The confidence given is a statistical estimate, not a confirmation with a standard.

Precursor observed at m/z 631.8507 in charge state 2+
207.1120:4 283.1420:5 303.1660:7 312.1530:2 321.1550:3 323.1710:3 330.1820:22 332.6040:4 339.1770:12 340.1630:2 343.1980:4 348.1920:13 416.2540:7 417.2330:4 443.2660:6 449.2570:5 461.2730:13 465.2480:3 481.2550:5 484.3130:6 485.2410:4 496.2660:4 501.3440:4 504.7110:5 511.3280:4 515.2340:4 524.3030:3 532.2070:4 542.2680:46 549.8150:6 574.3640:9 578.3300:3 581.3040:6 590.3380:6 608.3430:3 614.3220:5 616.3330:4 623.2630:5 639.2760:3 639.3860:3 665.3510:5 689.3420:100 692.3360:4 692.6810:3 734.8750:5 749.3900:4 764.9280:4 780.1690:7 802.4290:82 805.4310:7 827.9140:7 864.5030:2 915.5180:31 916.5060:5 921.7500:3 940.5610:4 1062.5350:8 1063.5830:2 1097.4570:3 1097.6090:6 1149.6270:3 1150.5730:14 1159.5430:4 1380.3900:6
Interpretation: LSFLLFGFYR
Probability: 99%
Alternative assignments: none
Modified residues: none
Elemental formula: C65H91N13O13
Precursor error: +0.7 ppm
Measured neutral mass: 1261.687 Da
Residues the ladder does not order: S2-F3, F8-R10
Identified fragments: 321.1550 -> y2-NH3; 330.1820 -> b3-H2O; 348.1920 -> b3; 443.2660 -> b4-H2O; 461.2730 -> b4; 465.2480 -> int(LFGF); 485.2410 -> y3; 515.2340 -> int(FGFY); 542.2680 -> y4; 574.3640 -> b5; 689.3420 -> y5; 802.4290 -> y6; 915.5180 -> y7; 1149.6270 -> y9

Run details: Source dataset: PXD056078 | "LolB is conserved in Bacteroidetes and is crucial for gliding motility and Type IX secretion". The sample is from Flavobacterium johnsoniae. Digestion of the proteins employed trypsin. The experiment used timsTOF Pro as its mass spectrometer.